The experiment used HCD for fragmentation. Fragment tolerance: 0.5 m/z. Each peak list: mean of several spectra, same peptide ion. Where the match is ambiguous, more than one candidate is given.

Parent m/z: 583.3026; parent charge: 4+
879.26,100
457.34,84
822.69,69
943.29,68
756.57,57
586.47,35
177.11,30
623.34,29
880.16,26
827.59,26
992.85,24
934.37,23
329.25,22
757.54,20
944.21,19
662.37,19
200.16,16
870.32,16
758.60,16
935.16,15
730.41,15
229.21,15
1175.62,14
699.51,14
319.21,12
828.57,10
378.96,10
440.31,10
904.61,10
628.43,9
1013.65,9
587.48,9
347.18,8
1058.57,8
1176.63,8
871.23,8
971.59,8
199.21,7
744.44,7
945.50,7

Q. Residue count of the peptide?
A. Residue count: 21.

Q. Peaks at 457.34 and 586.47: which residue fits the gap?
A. The two peaks differ by 129.13; this matches glutamate (E), residue mass 129.04.

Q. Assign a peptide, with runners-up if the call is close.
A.
- AAGFVQLSEREEWAGLEPGRK - 0.99

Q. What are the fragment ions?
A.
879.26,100 y15++
457.34,84 y4
822.69,69 y14++
943.29,68 y16++
756.57,57 y7
586.47,35 y5
177.11,30 ?
623.34,29 ?
880.16,26 ?
827.59,26 y8
992.85,24 y17++
934.37,23 ?
329.25,22 b4-H2O
757.54,20 y7 M+1
944.21,19 ?
662.37,19 y17+++
200.16,16 b3
870.32,16 ?
758.60,16 ?
935.16,15 ?
730.41,15 y19+++
229.21,15 y4++
1175.62,14 ?
699.51,14 y6
319.21,12 ?
828.57,10 y8 M+1
378.96,10 y7++
440.31,10 y4-NH3
904.61,10 ?
628.43,9 ?
1013.65,9 y9
587.48,9 y5 M+1
347.18,8 b4
1058.57,8 ?
1176.63,8 ?
871.23,8 ?
971.59,8 ?
199.21,7 ?
744.44,7 ?
945.50,7 ?

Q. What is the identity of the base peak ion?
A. Peak at m/z 879.26, assigned y15++: the last 15 residues (LSEREEWAGLEPGRK), charge 2+.

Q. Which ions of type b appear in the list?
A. b3 and b4.